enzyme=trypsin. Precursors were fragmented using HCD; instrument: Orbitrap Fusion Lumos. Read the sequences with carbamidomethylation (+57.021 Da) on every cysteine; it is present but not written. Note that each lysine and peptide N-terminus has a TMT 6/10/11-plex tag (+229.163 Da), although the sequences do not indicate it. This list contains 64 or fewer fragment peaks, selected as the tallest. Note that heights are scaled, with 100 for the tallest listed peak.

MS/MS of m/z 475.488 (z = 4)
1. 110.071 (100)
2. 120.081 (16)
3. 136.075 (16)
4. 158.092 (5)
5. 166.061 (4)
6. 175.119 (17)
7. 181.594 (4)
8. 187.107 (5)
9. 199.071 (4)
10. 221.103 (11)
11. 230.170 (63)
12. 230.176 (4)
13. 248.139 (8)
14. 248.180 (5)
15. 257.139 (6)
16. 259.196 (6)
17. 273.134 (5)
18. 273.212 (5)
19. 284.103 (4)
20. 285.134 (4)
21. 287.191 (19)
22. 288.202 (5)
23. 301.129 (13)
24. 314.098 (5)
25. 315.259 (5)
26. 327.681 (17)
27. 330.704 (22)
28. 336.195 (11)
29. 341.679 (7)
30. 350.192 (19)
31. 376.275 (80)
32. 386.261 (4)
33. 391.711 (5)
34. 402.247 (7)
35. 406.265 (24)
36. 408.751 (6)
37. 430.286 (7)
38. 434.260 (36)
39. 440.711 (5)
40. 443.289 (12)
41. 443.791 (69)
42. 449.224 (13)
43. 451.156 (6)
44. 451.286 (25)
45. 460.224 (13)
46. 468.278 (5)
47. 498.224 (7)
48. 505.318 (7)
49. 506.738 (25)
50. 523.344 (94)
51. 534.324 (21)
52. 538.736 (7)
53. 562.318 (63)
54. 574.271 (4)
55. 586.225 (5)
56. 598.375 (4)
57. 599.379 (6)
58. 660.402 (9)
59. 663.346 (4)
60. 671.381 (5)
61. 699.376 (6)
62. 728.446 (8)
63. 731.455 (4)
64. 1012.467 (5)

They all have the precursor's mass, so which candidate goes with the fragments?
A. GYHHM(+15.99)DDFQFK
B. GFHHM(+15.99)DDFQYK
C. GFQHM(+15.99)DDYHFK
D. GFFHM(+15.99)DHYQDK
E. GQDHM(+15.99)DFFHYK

The answer is C, GFQHM(+15.99)DDYHFK.

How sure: firm
Marked peaks:
376.275 → y1+
523.344 → y2+
660.402 → y3+
330.704 → y3++
287.191 → b1+
434.260 → b2+
562.318 → b3+
699.376 → b4+
350.192 → b4++
538.736 → b7++
341.679 → b4-NH3++
1012.467 → b7-CH4SO+
259.196 → a1+
406.265 → a2+
534.324 → a3+
671.381 → a4+
257.139 → internal-HF-CO
273.134 → internal-YH-CO
285.134 → internal-HF
301.129 → internal-YH
110.071 → imm(H)
120.081 → imm(F)
136.075 → imm(Y)
230.170 → intact tag